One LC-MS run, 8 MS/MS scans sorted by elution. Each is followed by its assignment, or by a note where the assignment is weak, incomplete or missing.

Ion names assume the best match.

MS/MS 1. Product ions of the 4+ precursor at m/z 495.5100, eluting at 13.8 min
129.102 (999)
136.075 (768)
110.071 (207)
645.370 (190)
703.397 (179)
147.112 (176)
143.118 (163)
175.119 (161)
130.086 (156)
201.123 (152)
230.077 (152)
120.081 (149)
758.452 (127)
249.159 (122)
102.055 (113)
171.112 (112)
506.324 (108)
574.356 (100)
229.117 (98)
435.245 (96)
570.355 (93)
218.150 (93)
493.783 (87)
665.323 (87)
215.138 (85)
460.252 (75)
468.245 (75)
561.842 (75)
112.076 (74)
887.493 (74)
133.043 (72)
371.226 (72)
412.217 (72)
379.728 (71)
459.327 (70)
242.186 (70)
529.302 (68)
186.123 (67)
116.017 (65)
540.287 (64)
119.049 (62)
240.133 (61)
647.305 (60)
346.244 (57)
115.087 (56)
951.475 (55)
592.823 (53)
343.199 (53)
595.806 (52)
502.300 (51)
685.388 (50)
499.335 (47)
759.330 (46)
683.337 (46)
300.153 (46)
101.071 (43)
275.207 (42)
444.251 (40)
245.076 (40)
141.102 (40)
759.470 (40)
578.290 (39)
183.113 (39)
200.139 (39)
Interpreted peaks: 147.112 (y1); 218.150 (y2); 460.252 (y4); 645.370 (y6); 758.452 (y7); 379.728 (y7(2+)); 887.493 (y8); 444.251 (y8(2+)); 493.783 (y9(2+)); 529.302 (y10(2+)); 242.186 (b2); 371.226 (b3); 129.102 (y1-H2O); 130.086 (y1-NH3); 200.139 (y2-H2O); 201.123 (y2-NH3); 435.245 (y8-H2O(2+)); 468.245 (b4-NH3); 300.153 (AVE internal); 101.071 (imm Q); 102.055 (imm E); 133.043 (imm C(cam)); 136.075 (imm Y)
Candidate: KLENC(+57.02)NYAVELGKNQAK, 90%
Backbone bonds with an ion: 10 of 16 | Neutral mass: 1978.011 Da

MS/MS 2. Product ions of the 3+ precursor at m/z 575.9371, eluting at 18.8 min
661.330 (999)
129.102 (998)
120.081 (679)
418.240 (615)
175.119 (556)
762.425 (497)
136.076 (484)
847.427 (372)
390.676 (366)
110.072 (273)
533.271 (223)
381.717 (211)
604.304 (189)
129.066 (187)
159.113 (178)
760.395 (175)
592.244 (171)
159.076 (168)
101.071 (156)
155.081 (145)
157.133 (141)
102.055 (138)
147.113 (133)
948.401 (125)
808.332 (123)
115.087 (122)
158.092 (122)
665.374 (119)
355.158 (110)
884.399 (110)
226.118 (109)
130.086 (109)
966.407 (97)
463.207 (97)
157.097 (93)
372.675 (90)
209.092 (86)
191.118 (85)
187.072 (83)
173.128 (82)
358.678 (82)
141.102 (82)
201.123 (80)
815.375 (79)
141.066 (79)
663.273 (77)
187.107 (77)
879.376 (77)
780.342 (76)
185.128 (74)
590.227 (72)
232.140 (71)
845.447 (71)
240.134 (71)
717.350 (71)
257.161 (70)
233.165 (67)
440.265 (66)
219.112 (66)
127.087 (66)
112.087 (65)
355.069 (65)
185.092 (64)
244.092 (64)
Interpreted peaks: 175.119 (y1); 418.240 (y4); 533.271 (y5); 604.304 (y6); 661.330 (y7); 760.395 (y8); 847.427 (y9); 129.066 (b2); 808.332 (b8); 879.376 (b9); 966.407 (b10); 257.161 (y2-NH3); 815.375 (b9-CH4SO); 948.401 (b10-H2O); 101.071 (a2); 158.092 (a3); 780.342 (a8); 129.102 (VG-CO internal); 141.066 (AS-H2O internal); 157.097 (VG internal); 159.076 (AS internal); 159.113 (SV-CO internal); 187.072 (AD internal); 187.107 (SV internal); 191.118 (FA-CO internal); 219.112 (FA internal); 244.092 (GAD internal); 112.087 (imm R-NH3); 120.081 (imm F)
Candidate: AGGGRDM(+15.99)FASVGADGSVR, 99%
Backbone bonds with an ion: 9 of 17 | From protein: DDB1- and CUL4-associated factor 7 (DCAF7, P61962) | Organism: Homo sapiens | Neutral mass: 1724.789 Da

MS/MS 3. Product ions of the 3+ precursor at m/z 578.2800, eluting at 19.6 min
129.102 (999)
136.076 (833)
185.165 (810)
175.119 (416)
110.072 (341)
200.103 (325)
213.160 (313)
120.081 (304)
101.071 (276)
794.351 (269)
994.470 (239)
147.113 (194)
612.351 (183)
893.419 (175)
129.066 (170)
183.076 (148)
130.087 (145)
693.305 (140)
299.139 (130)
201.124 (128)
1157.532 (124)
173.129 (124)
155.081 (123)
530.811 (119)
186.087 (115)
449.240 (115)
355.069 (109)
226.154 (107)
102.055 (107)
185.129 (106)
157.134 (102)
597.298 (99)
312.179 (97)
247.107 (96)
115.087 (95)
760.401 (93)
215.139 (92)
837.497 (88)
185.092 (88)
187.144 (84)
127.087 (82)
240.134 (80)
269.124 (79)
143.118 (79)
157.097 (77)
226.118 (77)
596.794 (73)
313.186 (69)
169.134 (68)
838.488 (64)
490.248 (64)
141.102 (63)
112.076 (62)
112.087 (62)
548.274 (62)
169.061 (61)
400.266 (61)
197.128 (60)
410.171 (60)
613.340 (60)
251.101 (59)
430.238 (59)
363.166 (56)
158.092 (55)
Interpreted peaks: 175.119 (y1); 312.179 (y2); 449.240 (y3); 693.305 (y5); 794.351 (y6); 893.419 (y7); 994.470 (y8); 1157.532 (y9); 213.160 (b2); 158.092 (y1-NH3); 185.165 (a2); 102.055 (imm E); 110.072 (imm H); 112.087 (imm R-NH3); 136.076 (imm Y)
Candidate: VLAQ(+0.98)YYTVTDEHHR, 90%; VLAQYYTVTDEHHR isolated at M+1, 5%
Backbone bonds with an ion: 9 of 13 | From protein: Cell growth-regulating nucleolar protein (LYAR, Q9NX58) | Organism: Homo sapiens | Neutral mass: 1731.818 Da

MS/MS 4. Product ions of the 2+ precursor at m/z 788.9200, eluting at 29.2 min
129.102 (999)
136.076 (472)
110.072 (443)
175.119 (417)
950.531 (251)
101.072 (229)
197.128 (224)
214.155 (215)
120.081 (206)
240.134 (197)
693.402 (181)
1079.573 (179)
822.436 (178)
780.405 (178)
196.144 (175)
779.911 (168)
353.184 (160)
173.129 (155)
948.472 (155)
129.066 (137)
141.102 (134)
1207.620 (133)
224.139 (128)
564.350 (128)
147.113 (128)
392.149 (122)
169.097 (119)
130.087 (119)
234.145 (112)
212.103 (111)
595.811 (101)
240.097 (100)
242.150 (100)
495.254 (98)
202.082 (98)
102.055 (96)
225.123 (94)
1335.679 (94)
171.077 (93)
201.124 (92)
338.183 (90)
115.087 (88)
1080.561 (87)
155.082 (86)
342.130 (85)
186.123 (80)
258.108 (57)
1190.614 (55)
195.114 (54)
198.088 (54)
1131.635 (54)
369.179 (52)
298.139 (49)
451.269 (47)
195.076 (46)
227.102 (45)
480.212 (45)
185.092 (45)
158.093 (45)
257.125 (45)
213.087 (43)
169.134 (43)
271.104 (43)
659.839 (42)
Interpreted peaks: 175.119 (y1); 338.183 (y2); 451.269 (y3); 564.350 (y4); 822.436 (y6); 950.531 (y7); 1079.573 (y8); 1335.679 (y10); 242.150 (b2); 158.093 (y1-NH3); 1190.614 (y9-NH3); 595.811 (y9-NH3(2+)); 659.839 (y10-NH3(2+)); 224.139 (b2-H2O); 225.123 (b2-NH3); 353.184 (b3-NH3); 101.072 (a1); 214.155 (a2); 779.911 (precursor-H2O(2+)); 780.405 (precursor-NH3(2+)); 240.097 (QE-H2O internal); 257.125 (QQ internal); 258.108 (QE internal); 102.055 (imm E); 136.076 (imm Y)
Candidate: QLQQEKEELLYR, 99%
Backbone bonds with an ion: 8 of 11 | From protein: Coiled-coil domain-containing protein 69 (CCDC69, A6NI79) | Organism: Homo sapiens | Neutral mass: 1575.825 Da

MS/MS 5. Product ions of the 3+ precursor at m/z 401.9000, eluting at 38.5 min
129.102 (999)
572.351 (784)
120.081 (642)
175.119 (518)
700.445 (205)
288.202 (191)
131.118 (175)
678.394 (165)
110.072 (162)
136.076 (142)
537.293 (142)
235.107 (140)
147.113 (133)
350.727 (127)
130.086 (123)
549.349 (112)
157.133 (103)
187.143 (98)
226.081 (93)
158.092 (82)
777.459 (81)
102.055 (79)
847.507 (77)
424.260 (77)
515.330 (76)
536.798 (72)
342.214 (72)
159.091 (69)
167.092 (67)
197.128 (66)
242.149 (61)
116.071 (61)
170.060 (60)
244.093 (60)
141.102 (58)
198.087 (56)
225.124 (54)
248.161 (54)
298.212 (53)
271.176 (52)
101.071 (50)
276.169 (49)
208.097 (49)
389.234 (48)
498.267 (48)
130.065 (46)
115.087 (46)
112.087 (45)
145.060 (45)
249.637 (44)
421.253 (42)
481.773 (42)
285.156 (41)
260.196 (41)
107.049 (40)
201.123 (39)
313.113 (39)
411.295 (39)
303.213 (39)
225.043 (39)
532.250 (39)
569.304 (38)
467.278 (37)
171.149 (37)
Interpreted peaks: 175.119 (y1); 288.202 (y2); 515.330 (y4); 572.351 (y5); 700.445 (y6); 350.727 (y6(2+)); 847.507 (y7); 424.260 (y7(2+)); 481.773 (y8(2+)); 242.149 (b2); 158.092 (y1-NH3); 271.176 (y2-NH3); 342.214 (y6-NH3(2+)); 536.798 (y9-H2O(2+)); 537.293 (y9-NH3(2+)); 225.124 (b2-NH3); 244.093 (QD internal); 276.169 (FK internal); 285.156 (GNI internal); 101.071 (imm Q); 112.087 (imm R-NH3); 120.081 (imm F)
Candidate: LQDFKGNILR, 99%
Backbone bonds with an ion: 7 of 9 | From protein: DNA damage-binding protein 2 (DDB2, Q92466) | Organism: Homo sapiens | Neutral mass: 1202.678 Da

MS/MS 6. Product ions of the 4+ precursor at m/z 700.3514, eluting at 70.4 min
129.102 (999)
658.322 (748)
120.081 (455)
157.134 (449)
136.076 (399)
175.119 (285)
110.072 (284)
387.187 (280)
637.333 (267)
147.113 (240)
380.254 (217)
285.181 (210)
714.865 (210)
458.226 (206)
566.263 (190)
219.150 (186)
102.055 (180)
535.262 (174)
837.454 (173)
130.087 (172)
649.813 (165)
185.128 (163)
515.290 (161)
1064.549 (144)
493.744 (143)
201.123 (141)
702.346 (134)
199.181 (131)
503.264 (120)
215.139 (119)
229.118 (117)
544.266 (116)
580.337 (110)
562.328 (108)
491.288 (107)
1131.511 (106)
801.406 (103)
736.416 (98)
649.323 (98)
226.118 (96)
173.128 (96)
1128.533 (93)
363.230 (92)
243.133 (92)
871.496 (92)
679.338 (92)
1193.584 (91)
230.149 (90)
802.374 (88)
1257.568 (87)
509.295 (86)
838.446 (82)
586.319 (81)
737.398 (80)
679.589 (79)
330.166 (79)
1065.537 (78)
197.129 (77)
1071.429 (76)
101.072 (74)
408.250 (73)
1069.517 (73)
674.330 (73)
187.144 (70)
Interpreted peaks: 147.113 (y1); 637.333 (y5); 837.454 (y7); 1128.533 (y10); 1257.568 (y11); 185.128 (b2); 801.406 (b7); 458.226 (b8(2+)); 493.744 (b9(2+)); 544.266 (b10(2+)); 658.322 (b12(2+)); 714.865 (b13(2+)); 129.102 (y1-H2O); 130.087 (y1-NH3); 230.149 (y4-H2O(2+)); 1193.584 (y11-CH4SO); 1069.517 (b10-H2O); 535.262 (b10-H2O(2+)); 649.323 (b12-H2O(2+)); 649.813 (b12-NH3(2+)); 157.134 (a2); 330.166 (TLD internal); 387.187 (IEGS internal); 102.055 (imm E); 110.072 (imm H)
Candidate: ALNEHHVNATLDLIEGSM(+15.99)TVC(+57.02)TTKK, 99%
Backbone bonds with an ion: 12 of 24 | From protein: KRR1 small subunit processome component homolog (KRR1, Q13601) | Organism: Homo sapiens | Neutral mass: 2797.376 Da

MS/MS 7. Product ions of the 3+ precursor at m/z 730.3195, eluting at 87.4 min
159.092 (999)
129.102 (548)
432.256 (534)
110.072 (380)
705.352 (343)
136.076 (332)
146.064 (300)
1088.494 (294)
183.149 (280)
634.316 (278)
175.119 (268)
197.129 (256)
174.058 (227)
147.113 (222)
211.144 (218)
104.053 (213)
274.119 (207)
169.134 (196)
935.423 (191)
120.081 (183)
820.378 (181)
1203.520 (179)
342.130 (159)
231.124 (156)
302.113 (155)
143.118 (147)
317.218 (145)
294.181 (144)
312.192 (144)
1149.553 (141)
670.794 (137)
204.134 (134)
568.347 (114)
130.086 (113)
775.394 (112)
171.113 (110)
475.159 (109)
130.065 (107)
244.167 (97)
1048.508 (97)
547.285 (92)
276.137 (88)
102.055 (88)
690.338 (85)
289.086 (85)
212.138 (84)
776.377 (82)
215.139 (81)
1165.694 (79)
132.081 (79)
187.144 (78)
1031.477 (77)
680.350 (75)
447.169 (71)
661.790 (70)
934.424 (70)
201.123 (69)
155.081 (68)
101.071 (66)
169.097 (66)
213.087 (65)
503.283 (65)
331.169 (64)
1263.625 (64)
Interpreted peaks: 175.119 (y1); 432.256 (y4); 547.285 (y5); 634.316 (y6); 705.352 (y7); 820.378 (y8); 934.424 (y9); 1031.477 (y10); 1088.494 (y11); 661.790 (y13-NH3(2+)); 104.053 (imm M); 110.072 (imm H); 159.092 (imm W)
Candidate: (+43.01)-MDWVM(+15.99)KHNGPNDASDGTVR, 65%; (+43.01)-M(+15.99)DWVMKHNGPNDASDGTVR, 30%
From protein: Heterogeneous nuclear ribonucleoprotein H3 (HNRNPH3, P31942) | Organism: Homo sapiens | Neutral mass: 2187.937 Da

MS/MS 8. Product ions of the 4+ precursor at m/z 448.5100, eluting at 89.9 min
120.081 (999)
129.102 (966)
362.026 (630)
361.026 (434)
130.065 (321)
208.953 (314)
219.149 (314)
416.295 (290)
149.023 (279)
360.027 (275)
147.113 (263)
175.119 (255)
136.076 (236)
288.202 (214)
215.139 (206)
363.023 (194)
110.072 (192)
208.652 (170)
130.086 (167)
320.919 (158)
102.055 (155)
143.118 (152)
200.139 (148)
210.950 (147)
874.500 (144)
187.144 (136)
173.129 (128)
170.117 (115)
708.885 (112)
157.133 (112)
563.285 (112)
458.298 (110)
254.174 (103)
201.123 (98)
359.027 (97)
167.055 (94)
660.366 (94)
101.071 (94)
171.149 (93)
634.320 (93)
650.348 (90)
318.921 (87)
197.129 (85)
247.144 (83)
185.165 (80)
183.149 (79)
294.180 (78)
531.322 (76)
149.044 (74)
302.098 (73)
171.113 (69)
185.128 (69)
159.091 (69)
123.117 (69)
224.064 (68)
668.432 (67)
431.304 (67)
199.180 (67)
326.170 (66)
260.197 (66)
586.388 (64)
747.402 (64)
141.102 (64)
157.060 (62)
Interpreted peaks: 147.113 (y1); 416.295 (y3); 208.652 (y3(2+)); 531.322 (y4); 660.366 (y5); 874.500 (y7); 708.885 (y12(2+)); 129.102 (y1-H2O); 130.086 (y1-NH3); 200.139 (y3-NH3(2+)); 302.098 (DEG internal); 102.055 (imm E); 120.081 (imm F)
Candidate: KFVDEGIKTLEDLRK, 90%
Backbone bonds with an ion: 6 of 14 | From protein: DNA polymerase beta (POLB, P06746) | Organism: Homo sapiens | Neutral mass: 1790.011 Da

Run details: The analysed material came from Homo sapiens. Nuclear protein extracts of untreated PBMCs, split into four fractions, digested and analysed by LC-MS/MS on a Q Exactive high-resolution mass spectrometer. Experimental condition: material: peripheral blood mononuclear cells; treatment: untreated control; extract: nuclear proteins; method: Q Exactive LC-MS/MS. Digestion was done with trypsin. Acquired with HCD fragmentation.